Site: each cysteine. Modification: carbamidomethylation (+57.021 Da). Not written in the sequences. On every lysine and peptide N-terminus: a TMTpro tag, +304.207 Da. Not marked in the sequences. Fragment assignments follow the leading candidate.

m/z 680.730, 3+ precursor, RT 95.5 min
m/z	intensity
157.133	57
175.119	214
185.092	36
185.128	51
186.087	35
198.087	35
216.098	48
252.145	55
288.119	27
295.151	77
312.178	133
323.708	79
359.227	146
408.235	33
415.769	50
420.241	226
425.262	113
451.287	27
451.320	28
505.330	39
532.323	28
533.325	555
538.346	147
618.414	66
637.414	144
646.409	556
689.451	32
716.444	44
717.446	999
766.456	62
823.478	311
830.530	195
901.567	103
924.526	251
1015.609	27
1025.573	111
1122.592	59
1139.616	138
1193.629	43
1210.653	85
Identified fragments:
175.119 y1
312.178 y2
425.262 y3
538.346 y4
637.414 y5
766.456 y6
823.478 y7
924.526 y8
1025.573 y9
1139.616 y10
1210.653 y11
420.241 b1
533.325 b2
646.409 b3
717.446 b4
830.530 b5
901.567 b6
1015.609 b7
295.151 y2-NH3
408.235 y3-NH3
1122.592 y10-NH3
1193.629 y11-NH3
505.330 a2
618.414 a3
689.451 a4
157.133 int. IA-CO
185.128 int. IA
186.087 int. AN
198.087 int. NT-H2O
216.098 int. NT
288.119 int. TGE
Suggested sequence: DLIALANTTGEVLLHR (confident)
Molecular formula: C84[13C]7H155N23[15N]2O27
Matched intensity: 91%
Cleavages seen: 15 of 15
Taxon: Rattus norvegicus

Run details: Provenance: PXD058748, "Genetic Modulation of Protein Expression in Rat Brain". The origin of the sample is Rattus norvegicus. Experimental condition: material: whole brain. The digest was prepared with trypsin. Run on Orbitrap Fusion, fragmented with HCD.